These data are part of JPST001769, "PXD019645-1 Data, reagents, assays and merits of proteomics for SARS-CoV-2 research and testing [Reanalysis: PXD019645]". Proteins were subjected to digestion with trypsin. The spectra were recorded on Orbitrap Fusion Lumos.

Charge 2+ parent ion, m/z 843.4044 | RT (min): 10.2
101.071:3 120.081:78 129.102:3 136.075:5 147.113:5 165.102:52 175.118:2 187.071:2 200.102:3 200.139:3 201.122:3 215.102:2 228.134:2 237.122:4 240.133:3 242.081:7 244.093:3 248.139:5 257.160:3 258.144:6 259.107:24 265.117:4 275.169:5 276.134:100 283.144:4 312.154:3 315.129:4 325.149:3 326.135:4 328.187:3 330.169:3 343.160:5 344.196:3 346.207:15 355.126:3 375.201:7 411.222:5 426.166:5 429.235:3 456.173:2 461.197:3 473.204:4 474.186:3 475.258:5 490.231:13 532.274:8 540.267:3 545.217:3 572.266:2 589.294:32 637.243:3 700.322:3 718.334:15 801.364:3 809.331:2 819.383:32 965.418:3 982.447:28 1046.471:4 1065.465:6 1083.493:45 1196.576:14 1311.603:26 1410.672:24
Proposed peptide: FQVDITYTEGGEAQK, high, 99%
PTMs: none
Monoisotopic mass: 1684.7944 Da
Intensity explained: 81%
Bond coverage: 13 of 14
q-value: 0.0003
Precursor neutral mass: 1684.794 Da
Stretches of unproven order: F1-Q2
Fragment ions:
ion	m/z
y1+	147.113
y2+	275.169
y3+	346.207
y4+	475.258
y5+	532.274
y6+	589.294
y7+	718.334
y8+	819.383
y9+	982.447
y10+	1083.493
y11+	1196.576
y12+	1311.603
y13+	1410.672
b2+	276.134
b3+	375.201
b4+	490.231
y1-H2O+	129.102
y2-H2O+	257.160
y2-NH3+	258.144
y6-NH3+	572.266
y7-H2O+	700.322
y8-H2O+	801.364
y9-NH3+	965.418
b2-NH3+	259.107
b4-NH3+	473.204
a2+	248.139
internal-EG	187.071
internal-AQ	200.102
internal-QV-CO	200.139
internal-VD	215.102
internal-QV	228.134
internal-TY-CO	237.122
internal-EGG	244.093
internal-TY	265.117
internal-GGEA	315.129
internal-VDI	328.187
internal-QVD	343.160
internal-VDIT	429.235
immonium Q	101.071
immonium F	120.081
immonium Y	136.075